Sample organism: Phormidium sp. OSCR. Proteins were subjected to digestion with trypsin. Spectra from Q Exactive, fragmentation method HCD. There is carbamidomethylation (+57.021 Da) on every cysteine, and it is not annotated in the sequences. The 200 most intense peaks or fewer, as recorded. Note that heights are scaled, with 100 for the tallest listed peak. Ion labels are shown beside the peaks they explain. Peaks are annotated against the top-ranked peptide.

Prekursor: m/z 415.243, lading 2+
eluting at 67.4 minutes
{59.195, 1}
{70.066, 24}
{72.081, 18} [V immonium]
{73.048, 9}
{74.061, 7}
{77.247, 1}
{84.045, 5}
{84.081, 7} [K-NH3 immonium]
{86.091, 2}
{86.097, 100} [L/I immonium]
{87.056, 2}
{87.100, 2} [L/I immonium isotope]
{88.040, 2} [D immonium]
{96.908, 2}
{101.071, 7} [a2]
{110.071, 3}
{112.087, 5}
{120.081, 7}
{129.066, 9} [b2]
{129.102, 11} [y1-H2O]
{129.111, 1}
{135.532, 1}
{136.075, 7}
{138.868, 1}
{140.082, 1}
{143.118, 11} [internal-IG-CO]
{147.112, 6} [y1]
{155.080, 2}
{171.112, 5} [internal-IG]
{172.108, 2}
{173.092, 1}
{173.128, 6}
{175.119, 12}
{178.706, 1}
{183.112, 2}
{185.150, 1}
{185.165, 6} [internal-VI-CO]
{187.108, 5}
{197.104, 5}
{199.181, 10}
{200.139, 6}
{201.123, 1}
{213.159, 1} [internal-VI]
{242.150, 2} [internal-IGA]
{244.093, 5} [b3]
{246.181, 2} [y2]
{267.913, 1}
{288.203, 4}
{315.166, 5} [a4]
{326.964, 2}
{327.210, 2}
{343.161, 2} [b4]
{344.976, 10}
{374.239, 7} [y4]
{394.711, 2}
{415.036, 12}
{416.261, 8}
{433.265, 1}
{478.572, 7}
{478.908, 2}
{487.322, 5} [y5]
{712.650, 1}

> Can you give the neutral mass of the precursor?
Computed: 828.471 Da. Method: (m/z − 1.00728) × 2.

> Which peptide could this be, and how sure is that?
- AGDVIGAVK (prob. 95%)

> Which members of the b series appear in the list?
b2, b3 and b4.

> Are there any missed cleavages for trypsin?
Zero.

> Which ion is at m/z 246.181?
m/z 246.181 corresponds to y2, i.e. the last 2 residues (VK), charge 1+.

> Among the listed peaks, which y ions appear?
y1, y2, y4 and y5.